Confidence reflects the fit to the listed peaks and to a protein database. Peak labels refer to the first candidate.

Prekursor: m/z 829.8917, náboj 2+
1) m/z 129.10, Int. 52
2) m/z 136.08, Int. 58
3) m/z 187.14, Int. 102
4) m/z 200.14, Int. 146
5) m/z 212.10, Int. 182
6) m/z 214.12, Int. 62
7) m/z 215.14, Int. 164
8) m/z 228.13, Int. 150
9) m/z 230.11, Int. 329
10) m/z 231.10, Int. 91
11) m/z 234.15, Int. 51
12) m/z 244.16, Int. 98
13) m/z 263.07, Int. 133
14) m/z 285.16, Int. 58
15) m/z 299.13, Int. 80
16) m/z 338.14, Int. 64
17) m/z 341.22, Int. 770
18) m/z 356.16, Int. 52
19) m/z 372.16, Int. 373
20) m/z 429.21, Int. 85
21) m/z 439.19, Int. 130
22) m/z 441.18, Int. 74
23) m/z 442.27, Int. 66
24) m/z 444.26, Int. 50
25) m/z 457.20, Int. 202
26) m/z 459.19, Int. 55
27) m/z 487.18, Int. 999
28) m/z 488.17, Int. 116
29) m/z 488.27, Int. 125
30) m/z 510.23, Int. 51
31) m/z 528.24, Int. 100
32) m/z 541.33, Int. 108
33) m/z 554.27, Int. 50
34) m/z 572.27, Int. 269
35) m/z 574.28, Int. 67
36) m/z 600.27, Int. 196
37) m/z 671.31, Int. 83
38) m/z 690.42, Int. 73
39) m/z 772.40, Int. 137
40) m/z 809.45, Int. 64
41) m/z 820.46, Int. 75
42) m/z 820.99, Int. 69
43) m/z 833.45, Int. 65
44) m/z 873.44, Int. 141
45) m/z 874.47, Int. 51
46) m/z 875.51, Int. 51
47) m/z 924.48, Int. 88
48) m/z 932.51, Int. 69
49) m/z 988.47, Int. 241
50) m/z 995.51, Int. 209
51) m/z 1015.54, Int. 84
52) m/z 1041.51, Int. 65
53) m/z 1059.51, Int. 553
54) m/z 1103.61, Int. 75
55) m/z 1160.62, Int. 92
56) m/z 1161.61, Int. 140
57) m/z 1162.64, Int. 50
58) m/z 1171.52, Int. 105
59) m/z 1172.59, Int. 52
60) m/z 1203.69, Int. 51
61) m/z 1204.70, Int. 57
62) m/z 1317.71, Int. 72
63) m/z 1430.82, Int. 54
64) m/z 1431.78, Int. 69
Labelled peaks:
b4	487.18
y3	341.22
y10	1059.51
b3	372.16
a5	572.27
y9	988.47
y10-CH4SO	995.51
b5	600.27
int. NI	228.13
int. NI-CO	200.14
y8	873.44
y7	772.40
int. M[+15.9949]D	263.07
b11	1171.52
y2	244.16
y9-CH4SO	924.48
b6	671.31
y10-H2O	1041.51
y8-CH4SO	809.45
int. GNI	285.16
a4	459.19
y1-H2O	129.10
y11	1172.59
Potential peptides:
1. [-17.0265]-QLM[+15.9949]DIADTGNIM[+15.9949]PPK | confident, 99%
Modifications: cyclisation to pyroglutamate on the N-terminus, oxidation on M3 and oxidation on M12
Elemental formula: C70H115N17O25S2
Theoretical neutral mass: 1657.7691 Da
Mass error: -0.2 ppm
Explained intensity: 58%
Bond coverage: 9 of 14
Measured neutral mass: 1657.769 Da
Order not shown by the fragments: Q1-M3, G9-I11, P14-K15

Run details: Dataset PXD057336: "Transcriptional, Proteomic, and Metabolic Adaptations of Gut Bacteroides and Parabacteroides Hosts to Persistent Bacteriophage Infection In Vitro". The proteins were cleaved with trypsin. The spectra come from Orbitrap Exploris 480, and fragmentation was by HCD.